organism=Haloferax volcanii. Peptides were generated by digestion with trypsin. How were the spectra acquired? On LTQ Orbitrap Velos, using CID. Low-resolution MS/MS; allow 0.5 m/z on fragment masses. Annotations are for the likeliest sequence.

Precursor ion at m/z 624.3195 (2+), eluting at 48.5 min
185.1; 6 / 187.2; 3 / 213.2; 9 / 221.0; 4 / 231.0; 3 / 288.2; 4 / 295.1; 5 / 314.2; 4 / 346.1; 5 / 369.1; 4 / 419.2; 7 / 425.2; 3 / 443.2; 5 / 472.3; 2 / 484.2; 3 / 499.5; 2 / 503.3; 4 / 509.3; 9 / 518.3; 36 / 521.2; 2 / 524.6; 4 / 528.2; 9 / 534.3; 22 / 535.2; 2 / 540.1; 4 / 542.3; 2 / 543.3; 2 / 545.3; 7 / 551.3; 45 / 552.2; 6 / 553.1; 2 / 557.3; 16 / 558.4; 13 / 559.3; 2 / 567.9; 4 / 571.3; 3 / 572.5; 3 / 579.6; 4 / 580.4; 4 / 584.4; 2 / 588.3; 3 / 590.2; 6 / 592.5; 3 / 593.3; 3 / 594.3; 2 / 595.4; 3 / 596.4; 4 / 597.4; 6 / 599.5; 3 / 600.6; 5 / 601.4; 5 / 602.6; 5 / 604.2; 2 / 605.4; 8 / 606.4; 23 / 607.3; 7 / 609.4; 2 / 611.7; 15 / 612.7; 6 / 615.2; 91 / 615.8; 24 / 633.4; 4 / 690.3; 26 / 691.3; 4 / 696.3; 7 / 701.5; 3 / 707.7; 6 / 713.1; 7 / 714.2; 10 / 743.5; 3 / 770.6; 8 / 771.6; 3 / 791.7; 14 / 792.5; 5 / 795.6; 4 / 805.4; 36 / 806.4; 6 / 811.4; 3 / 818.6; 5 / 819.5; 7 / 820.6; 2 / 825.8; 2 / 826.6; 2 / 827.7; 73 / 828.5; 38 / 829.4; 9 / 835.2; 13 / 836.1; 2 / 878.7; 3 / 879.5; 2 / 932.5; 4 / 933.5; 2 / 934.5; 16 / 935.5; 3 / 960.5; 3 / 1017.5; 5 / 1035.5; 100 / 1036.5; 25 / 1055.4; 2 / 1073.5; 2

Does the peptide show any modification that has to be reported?
Negative.

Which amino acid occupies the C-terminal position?
R (arginine).

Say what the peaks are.
288.2 = y2, 419.2 = y3, 534.3 = y4, 633.4 = y5, 690.3 = y6, 805.4 = y7, 934.5 = y8, 1035.5 = y9, 518.3 = y9 2+, 213.2 = b2, 314.2 = b3, 443.2 = b4, 829.4 = b8, 960.5 = b9, 1073.5 = b10, 1017.5 = y9-H2O, 509.3 = y9-H2O 2+, 425.2 = b4-H2O, 597.4 = b6-H2O, 811.4 = b8-H2O, 185.1 = a2, 615.2 = precursor-H2O 2+, 535.2 = y4 M+1, 691.3 = y6 M+1, 806.4 = y7 M+1, 935.5 = y8 M+1, 1036.5 = y9 M+1

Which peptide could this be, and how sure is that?
LVTEDGVDMLR
Conf.: very strong

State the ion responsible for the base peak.
You are looking at y9 at m/z 1035.5, which corresponds to the last 9 residues (TEDGVDMLR), charge 1+.

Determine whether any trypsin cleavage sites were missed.
No, none.

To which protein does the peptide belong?
Translation initiation factor IF-2 subunit beta (JK351_08195, A0A8T5CAQ3), residues 111 to 121 (shared; other genes: 1).